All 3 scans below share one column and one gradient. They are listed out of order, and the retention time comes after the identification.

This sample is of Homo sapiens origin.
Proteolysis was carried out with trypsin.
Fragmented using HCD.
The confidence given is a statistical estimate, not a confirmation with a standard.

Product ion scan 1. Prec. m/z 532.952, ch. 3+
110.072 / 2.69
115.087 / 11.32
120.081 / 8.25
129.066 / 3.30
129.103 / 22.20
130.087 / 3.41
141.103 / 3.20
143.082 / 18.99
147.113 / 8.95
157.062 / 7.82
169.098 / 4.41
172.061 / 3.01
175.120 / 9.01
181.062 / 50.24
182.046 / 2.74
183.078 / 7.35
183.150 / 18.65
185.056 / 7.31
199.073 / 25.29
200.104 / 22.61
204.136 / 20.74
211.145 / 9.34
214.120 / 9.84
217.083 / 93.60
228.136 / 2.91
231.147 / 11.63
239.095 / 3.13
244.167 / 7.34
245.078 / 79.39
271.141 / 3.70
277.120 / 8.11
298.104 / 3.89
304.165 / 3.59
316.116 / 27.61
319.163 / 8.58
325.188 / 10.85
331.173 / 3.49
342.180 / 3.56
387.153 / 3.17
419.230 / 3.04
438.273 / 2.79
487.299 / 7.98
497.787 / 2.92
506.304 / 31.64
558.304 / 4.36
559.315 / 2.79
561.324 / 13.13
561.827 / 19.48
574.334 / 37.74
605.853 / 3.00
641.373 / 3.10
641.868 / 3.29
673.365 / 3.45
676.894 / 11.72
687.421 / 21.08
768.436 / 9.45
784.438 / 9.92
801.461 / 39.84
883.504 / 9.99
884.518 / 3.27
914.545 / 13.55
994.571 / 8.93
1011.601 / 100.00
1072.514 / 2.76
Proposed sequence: DEAAAQPLNLSSRPK (confidence 0.99)
Peak labels:
ion	m/z
int AA-CO	115.087
y1-H2O	129.103
y1-NH3	130.087
int AA	143.082
y1	147.113
int PL-CO	183.150
int AQ	200.104
int PL	211.145
int AAA	214.120
a2	217.083
int LN	228.136
y2	244.167
b2	245.078
int AAQ	271.141
b3-H2O	298.104
b3	316.116
int PLN	325.188
int SSR	331.173
int AAAQ	342.180
b4	387.153
int PLNL	438.273
y4	487.299
y9-NH3²⁺	497.787
y9²⁺	506.304
y10-H2O²⁺	561.324
y5	574.334
y11²⁺	605.853
y12²⁺	641.373
y13²⁺	676.894
y6	687.421
y7-NH3	784.438
y7	801.461
y8	914.545
y9-NH3	994.571
y9	1011.601
tR = 32.2 min

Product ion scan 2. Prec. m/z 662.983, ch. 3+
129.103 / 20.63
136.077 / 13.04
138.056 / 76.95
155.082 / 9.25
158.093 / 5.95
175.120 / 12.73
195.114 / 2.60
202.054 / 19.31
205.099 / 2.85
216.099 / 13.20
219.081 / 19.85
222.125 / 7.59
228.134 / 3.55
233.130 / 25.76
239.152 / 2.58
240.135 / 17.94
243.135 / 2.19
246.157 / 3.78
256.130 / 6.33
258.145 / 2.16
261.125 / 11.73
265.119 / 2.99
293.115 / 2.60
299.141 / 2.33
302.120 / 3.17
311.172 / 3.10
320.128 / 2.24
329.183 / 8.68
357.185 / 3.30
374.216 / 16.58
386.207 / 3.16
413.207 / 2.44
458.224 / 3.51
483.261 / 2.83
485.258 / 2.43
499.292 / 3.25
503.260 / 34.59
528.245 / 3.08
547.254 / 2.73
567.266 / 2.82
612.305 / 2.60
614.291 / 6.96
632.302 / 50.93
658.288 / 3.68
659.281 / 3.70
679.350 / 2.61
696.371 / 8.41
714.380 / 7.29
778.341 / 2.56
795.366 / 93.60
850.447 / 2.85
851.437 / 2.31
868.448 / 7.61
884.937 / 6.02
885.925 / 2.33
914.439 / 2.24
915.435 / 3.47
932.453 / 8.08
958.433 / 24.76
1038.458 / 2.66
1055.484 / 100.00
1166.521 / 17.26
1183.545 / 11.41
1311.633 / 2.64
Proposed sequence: AM(ox)TNLEKQPYYEEQAR (confidence 0.99)
Peak labels:
ion	m/z
imm Y	136.077
b2-CH4SO	155.082
y1-NH3	158.093
y1	175.120
int TN	216.099
b2	219.081
int NL	228.134
int PY-CO	233.130
int EK-H2O	240.135
int LE	243.135
y2	246.157
b3-CH4SO	256.130
int EK	258.145
int PY	261.125
int YE-CO	265.119
int YE	293.115
b3-H2O	302.120
int TNL-H2O	311.172
b3	320.128
int TNL	329.183
y3	374.216
int EKQ	386.207
int TNLE	458.224
b5-CH4SO	483.261
int LEKQ	499.292
y4	503.260
y8²⁺	528.245
b5	547.254
b6-CH4SO	612.305
y5-H2O	614.291
y5	632.302
b6-H2O	658.288
y6-NH3	778.341
y6	795.366
y14²⁺	884.937
b8-H2O	914.439
b8-NH3	915.435
b8	932.453
y7	958.433
y8-NH3	1038.458
y8	1055.484
y9-NH3	1166.521
y9	1183.545
y10	1311.633
tR = 30.2 min

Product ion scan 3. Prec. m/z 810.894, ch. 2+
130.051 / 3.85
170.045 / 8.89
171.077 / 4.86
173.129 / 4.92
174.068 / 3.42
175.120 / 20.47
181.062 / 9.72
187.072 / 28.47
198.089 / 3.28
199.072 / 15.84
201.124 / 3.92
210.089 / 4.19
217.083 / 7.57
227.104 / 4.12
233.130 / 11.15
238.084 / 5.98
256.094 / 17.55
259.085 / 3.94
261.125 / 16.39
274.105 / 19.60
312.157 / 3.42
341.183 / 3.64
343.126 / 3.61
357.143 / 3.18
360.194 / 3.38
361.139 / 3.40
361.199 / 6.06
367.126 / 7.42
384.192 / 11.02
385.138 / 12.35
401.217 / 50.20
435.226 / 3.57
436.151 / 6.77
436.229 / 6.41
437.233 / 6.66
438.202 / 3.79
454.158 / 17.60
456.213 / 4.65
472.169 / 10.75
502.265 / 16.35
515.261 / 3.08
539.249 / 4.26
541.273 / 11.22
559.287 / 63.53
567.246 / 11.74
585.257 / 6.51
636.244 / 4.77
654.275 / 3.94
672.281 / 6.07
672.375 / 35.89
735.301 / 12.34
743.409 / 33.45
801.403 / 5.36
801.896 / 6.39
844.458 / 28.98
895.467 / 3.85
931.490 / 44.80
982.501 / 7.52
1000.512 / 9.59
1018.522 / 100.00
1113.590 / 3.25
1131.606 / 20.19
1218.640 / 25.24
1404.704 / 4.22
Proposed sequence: Q(deam)SGESLSSTALGTPER (confidence 0.99)
Peak labels:
ion	m/z
int SL-CO	173.129
y1	175.120
int GE	187.072
b2-H2O	199.072
int SL	201.124
b2	217.083
int PE	227.104
b3-H2O	256.094
b3	274.105
int SGES	361.139
y3-NH3	384.192
b4-H2O	385.138
y3	401.217
b5-H2O	472.169
y4	502.265
y5-H2O	541.273
y5	559.287
b6-H2O	585.257
b7-H2O	672.281
y6	672.375
y7	743.409
prec-H2O²⁺	801.896
y8	844.458
y9	931.490
y10-H2O	1000.512
y10	1018.522
y11-H2O	1113.590
y11	1131.606
y12	1218.640
y14	1404.704
tR = 34.2 min